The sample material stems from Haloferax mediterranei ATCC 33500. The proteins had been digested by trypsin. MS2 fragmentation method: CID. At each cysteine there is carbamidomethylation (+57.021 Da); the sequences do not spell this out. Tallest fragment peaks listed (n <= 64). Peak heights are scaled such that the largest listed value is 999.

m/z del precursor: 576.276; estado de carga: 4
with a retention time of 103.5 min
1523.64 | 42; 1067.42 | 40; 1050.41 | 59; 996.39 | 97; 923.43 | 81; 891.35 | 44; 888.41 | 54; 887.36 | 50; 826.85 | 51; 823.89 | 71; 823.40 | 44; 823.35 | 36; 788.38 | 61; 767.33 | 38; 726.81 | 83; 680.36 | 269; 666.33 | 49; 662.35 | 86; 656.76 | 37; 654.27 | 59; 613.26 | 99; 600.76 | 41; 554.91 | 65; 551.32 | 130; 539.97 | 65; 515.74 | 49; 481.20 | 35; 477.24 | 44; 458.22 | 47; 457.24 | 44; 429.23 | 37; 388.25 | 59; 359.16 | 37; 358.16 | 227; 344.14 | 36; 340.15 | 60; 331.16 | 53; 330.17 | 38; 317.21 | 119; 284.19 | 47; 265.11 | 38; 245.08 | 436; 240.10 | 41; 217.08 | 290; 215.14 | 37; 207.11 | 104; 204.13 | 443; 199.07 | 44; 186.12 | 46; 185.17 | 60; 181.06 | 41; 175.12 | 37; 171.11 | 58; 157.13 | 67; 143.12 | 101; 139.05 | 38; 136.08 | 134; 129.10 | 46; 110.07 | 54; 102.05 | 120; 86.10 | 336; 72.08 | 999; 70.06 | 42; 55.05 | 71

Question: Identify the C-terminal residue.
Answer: It is lysine (K).

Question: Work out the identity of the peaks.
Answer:
y2 +GK: 204.13
y3 +I: 317.21
y4 +A: 388.25
y5 +Y: 551.32
y6 +E: 680.36
y15^2+: 823.40
y17^2+ +AE: 923.43
b2 +DE: 245.08
b3 +L: 358.16
b4 +V: 457.24
b13^2+: 726.81
b14 +A: 1523.64
y4-NH3^2+: 186.12
y6-H2O: 662.35
b3-H2O: 340.15
a2: 217.08
a3: 330.17
int. EYAI: 477.24
int. DHID: 481.20
immonium V: 72.08
immonium L/I: 86.10
immonium H: 110.07
immonium Y: 136.08
y15^2+ 13C: 823.89

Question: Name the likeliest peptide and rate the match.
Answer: DELVAEAEDHIDDAVEYAIGK
Certainty: 0.99